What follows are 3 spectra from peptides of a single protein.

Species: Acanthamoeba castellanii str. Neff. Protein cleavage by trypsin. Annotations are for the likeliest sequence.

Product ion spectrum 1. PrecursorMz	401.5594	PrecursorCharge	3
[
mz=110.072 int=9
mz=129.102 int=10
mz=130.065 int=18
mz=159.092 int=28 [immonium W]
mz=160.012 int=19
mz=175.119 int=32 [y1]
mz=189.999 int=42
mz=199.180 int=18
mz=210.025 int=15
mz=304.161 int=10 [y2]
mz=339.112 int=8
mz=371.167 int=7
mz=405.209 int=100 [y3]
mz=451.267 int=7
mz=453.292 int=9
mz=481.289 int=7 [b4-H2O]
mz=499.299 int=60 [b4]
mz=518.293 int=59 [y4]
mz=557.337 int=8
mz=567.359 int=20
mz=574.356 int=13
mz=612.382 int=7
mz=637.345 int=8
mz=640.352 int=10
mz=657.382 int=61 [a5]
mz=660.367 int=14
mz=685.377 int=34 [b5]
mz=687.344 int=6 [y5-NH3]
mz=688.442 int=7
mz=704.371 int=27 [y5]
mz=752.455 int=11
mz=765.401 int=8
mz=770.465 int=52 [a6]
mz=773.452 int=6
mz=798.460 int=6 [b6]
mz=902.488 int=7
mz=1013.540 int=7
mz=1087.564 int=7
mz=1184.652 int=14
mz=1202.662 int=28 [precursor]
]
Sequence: RKVDWLTER (confidence 99%)

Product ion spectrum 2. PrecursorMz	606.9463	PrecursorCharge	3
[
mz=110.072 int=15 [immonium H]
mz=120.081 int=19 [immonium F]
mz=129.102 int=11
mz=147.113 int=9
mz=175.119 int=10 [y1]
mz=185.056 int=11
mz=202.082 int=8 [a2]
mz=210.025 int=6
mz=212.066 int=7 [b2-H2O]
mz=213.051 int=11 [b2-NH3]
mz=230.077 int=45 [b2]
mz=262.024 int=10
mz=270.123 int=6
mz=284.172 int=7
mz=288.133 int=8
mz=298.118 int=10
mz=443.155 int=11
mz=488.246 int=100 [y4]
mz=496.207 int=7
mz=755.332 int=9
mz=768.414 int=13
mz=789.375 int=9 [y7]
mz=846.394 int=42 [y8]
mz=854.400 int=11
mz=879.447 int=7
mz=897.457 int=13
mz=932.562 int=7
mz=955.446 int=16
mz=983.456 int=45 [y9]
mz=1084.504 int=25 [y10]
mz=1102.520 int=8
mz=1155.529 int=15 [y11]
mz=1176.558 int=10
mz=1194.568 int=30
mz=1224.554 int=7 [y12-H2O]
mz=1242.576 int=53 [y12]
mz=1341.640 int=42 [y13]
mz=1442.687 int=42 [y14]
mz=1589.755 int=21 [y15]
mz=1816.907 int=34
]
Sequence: DNFTVSATHGSVDPSER (confidence 99%)

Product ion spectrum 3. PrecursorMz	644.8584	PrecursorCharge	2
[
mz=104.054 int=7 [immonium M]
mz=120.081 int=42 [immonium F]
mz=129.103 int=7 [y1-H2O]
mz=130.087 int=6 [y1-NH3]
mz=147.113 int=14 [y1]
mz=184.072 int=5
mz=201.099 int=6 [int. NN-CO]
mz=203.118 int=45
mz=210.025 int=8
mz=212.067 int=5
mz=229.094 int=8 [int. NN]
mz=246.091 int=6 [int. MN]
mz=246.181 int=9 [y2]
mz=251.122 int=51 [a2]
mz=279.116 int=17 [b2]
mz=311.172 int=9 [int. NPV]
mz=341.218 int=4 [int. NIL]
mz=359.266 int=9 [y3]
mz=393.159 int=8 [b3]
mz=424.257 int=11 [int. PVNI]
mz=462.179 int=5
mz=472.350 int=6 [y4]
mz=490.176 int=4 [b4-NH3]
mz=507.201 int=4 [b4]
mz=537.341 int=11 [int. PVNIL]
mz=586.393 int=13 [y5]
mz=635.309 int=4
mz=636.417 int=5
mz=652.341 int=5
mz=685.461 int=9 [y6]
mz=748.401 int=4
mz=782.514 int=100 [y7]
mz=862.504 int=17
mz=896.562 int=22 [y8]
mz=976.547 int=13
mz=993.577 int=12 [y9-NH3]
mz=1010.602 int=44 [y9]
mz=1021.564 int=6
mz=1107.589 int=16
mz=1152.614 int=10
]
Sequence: FMNNPVNILVK (confidence 99%)

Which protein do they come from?
RNA helicase (ACA1_054340, L8H7J0).

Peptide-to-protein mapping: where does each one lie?
FMNNPVNILVK (233-243), RKVDWLTER (289-297), DNFTVSATHGSVDPSER (301-317).

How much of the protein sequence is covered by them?
Coverage by residue: 37 of 412 (9%).